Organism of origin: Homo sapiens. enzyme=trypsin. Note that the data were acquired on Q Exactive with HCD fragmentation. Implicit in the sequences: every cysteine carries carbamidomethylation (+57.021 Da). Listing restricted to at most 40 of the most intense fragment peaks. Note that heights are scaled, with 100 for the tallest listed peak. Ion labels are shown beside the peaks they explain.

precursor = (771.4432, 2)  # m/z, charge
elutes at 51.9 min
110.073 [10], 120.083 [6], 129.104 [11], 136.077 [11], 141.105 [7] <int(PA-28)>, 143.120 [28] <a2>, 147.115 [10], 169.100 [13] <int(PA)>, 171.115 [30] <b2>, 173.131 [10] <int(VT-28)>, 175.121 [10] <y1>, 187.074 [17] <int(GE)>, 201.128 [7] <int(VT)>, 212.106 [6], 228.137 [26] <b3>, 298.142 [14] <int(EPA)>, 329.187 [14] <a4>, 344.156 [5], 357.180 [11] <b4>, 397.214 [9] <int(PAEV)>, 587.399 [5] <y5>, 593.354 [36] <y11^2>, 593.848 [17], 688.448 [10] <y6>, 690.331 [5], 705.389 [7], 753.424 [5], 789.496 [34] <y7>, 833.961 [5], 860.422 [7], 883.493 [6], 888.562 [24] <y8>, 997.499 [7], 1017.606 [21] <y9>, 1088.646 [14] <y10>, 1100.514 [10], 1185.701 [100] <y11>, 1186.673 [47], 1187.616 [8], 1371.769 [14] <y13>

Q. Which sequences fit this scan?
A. AVGEPAEVTTTVLVR
Confidence in the match: confident, 99%

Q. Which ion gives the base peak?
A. m/z 1185.701 is due to y11, that is, the last 11 residues (PAEVTTTVLVR), charge 1+.